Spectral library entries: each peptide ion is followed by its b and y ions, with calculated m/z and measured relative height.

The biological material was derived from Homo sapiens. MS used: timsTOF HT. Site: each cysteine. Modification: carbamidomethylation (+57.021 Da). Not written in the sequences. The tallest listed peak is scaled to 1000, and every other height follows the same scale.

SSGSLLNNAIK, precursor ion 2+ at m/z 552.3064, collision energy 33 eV
672.404 ... 1000 y_6
559.320 ... 644 y_5
785.488 ... 483 y_7
929.541 ... 382 y_9
872.520 ... 299 y_8
445.277 ... 170 y_4
319.125 ... 131 b_4
331.234 ... 110 y_3
260.197 ... 105 y_2
232.093 ... 88 b_3
432.209 ... 81 b_5
1016.573 ... 38 y_10
545.293 ... 34 b_6
844.416 ... 24 b_9
659.336 ... 16 b_7
957.500 ... 14 b_10
773.379 ... 12 b_8

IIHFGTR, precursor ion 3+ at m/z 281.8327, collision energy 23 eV
309.161 ... 1000 y_5^2
333.188 ... 527 y_3
480.257 ... 518 y_4
364.234 ... 500 b_3
617.315 ... 295 y_5

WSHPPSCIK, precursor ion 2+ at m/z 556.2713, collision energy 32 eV
701.365 ... 1000 y_6
507.260 ... 569 y_4
852.346 ... 569 b_7
692.315 ... 384 b_6
604.312 ... 331 y_5
420.228 ... 324 y_3
925.456 ... 324 y_8
605.283 ... 311 b_5
838.424 ... 258 y_7
411.178 ... 238 b_3

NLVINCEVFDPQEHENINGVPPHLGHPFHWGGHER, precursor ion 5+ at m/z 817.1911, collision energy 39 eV
832.403 ... 1000 y_14^2
1112.010 ... 889 b_19^2
783.877 ... 878 y_13^2
843.403 ... 855 b_7
880.929 ... 789 y_15^2
561.765 ... 722 y_9^2
513.239 ... 711 y_8^2
555.263 ... 667 y_5
228.134 ... 611 b_2
440.287 ... 611 b_4
878.402 ... 578 y_7
1072.538 ... 556 y_19^2
630.294 ... 511 y_10^2
1129.559 ... 511 y_20^2
327.203 ... 456 b_3
1015.996 ... 433 y_18^2
741.343 ... 389 y_6
304.162 ... 344 y_2
1122.523 ... 300 y_9
441.220 ... 278 y_3

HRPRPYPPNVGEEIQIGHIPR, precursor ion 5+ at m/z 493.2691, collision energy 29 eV
404.222 ... 1000 b_6^2
558.297 ... 827 b_9^2
290.172 ... 740 y_5^2
467.285 ... 654 y_8^2
624.838 ... 606 y_11^2
452.749 ... 577 b_7^2
579.336 ... 519 y_5
522.315 ... 414 y_4
322.691 ... 356 b_5^2
385.256 ... 356 y_3
692.420 ... 317 y_6
820.479 ... 308 y_7
272.172 ... 260 y_2

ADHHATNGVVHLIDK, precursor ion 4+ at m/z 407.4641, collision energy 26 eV
244.658 ... 1000 y_4^2
262.140 ... 778 y_2
532.226 ... 750 b_5
313.187 ... 731 y_5^2
903.407 ... 713 b_9
804.338 ... 676 b_8
488.308 ... 639 y_4
652.359 ... 639 y_12^2
375.224 ... 546 y_3
362.721 ... 537 y_6^2
625.367 ... 509 y_5
461.189 ... 398 b_4
724.435 ... 306 y_6
994.568 ... 306 y_9